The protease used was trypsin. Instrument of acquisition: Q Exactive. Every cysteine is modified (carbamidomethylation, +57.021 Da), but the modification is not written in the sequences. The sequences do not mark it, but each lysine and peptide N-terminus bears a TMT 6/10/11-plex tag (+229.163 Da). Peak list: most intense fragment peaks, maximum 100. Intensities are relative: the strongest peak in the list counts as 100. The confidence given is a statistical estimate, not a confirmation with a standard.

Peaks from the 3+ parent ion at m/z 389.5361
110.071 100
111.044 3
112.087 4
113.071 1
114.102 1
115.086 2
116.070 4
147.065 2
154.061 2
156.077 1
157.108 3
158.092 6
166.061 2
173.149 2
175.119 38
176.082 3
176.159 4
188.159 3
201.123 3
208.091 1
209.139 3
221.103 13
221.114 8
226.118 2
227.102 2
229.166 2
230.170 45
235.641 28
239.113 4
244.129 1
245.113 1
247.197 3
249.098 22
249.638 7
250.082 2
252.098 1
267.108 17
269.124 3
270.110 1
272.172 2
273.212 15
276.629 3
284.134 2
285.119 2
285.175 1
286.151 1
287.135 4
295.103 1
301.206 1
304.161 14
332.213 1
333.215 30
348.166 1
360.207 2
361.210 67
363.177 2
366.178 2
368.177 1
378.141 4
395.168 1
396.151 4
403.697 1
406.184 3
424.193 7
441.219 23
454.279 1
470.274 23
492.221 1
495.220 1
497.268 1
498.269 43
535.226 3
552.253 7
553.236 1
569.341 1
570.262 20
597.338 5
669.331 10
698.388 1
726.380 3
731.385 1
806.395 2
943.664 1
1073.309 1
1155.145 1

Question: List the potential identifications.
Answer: MHVEHER (0.99)

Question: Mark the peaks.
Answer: 110.071 (Imm-H) | 112.087 (Imm-R-NH3) | 157.108 (y1-H2O) | 158.092 (y1-NH3) | 175.119 (y1) | 221.114 (y3 2+) | 230.170 (whole tag) | 239.113 (int(EH-CO)) | 249.098 (int(EH-H2O)) | 249.638 (b2 2+) | 267.108 (int(EH)) | 276.629 (y4-H2O 2+) | 286.151 (y2-H2O) | 287.135 (y2-NH3) | 304.161 (y2) | 333.215 (a1) | 348.166 (int(HVE-H2O)) | 361.210 (b1) | 366.178 (int(HVE)) | 378.141 (int(EHE-H2O)) | 396.151 (int(EHE)) | 403.697 (y6 2+) | 424.193 (y3-NH3) | 441.219 (y3) | 470.274 (a2) | 495.220 (int(VEHE)) | 498.269 (b2) | 552.253 (y4-H2O) | 553.236 (y4-NH3) | 569.341 (a3) | 570.262 (y4) | 597.338 (b3) | 669.331 (y5) | 698.388 (a4) | 726.380 (b4) | 806.395 (y6)

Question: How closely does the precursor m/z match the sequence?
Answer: From the calculated m/z, 389.5361, an error of 0.0 ppm follows.